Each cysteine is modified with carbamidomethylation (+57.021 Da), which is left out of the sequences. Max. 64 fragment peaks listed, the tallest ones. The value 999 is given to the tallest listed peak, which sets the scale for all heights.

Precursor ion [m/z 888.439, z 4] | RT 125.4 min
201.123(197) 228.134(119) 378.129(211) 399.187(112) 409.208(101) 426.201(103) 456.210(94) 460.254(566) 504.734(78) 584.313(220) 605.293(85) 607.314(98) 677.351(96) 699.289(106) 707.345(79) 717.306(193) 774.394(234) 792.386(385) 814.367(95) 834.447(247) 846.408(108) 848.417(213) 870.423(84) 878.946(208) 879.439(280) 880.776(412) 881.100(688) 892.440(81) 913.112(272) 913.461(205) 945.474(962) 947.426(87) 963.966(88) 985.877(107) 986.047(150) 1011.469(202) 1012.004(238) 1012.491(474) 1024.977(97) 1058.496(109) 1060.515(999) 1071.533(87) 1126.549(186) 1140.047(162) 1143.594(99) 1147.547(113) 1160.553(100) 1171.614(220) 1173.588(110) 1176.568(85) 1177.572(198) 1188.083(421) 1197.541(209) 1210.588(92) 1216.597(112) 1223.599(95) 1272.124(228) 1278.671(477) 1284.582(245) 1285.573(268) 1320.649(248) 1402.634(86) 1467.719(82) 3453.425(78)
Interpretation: SLDGADSAPPPPAPSAPPPHHSQGFSVDNIMTSLR
Match probability: 0.90
Formula: C154H236N44O51S
Theoretical neutral mass: 3549.6947 Da
Cleavages seen: 13 of 34
Protein: Forkhead box protein C1 (FOXC1, Q12948)
Protein positions: 284-318
Residues the ladder does not order: S1-L2, D3-A8, P14-A16, P18-H20, H21-S22, Q23-D28, N29-I30, M31-R35
Peak assignments:
607.31 → y5
834.45 → y7
1467.72 → y13
846.41 → y15++
1012.00 → y18++
1060.52 → y19++
707.35 → y19+++
1188.08 → y22++
792.39 → y22+++
1223.60 → y23++
1272.12 → y24++
848.42 → y24+++
1320.65 → y25++
880.78 → y25+++
913.11 → y26+++
945.47 → y27+++
201.12 → b2
717.31 → b8
814.37 → b9
1176.57 → b13
409.21 → y7-NH3++
426.20 → b5-H2O
699.29 → b8-H2O
228.13 → int. NI
460.25 → int. PPPPA

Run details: organism=Homo sapiens. For these spectra the fragmentation method was HCD.